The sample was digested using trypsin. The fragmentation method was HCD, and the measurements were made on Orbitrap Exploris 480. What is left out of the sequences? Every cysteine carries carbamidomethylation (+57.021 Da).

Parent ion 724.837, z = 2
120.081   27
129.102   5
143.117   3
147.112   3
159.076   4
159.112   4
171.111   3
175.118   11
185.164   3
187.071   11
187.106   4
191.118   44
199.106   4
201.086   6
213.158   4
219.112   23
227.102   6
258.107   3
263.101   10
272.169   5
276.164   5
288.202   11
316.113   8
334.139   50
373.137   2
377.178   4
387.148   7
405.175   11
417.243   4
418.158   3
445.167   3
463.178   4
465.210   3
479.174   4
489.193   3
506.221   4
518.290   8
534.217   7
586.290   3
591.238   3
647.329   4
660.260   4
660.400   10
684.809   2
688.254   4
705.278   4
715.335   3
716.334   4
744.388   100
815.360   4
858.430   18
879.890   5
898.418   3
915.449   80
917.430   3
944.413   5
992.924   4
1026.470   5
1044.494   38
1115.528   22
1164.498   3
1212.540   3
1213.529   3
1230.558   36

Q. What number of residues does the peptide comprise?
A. Residues: 13.

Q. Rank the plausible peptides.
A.
1. AFDAEGNPETEIR - 0.99

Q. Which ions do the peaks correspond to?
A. 175.118: y1; 288.202: y2; 417.243: y3; 518.290: y4; 647.329: y5; 744.388: y6; 858.430: y7; 915.449: y8; 1044.494: y9; 1115.528: y10; 1230.558: y11; 219.112: b2; 334.139: b3; 405.175: b4; 534.217: b5; 591.238: b6; 705.278: b7; 898.418: y8-NH3; 1026.470: y9-H2O; 1212.540: y11-H2O; 1213.529: y11-NH3; 688.254: b7-NH3; 191.118: a2; 377.178: a4; 506.221: a5; 159.076: int(DA-CO); 187.071: int(DA); 199.106: int(PE-CO); 201.086: int(AE); 227.102: int(PE); 258.107: int(AEG); 263.101: int(FD); 316.113: int(DAE); 463.178: int(FDAE); 120.081: immonium F

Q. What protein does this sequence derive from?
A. TetR family transcriptional regulator (RL3715, Q1MCX6, Rhizobium johnstonii), residues 83 to 95 (not unique: other genes encoding it, 3).

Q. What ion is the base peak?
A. You are looking at y6 at m/z 744.388, which corresponds to the last 6 residues (PETEIR), charge 1+.

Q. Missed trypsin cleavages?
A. The peptide contains none.

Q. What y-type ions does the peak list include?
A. y1, y2, y3, y4, y5, y6, y7, y8, y9, y10 and y11.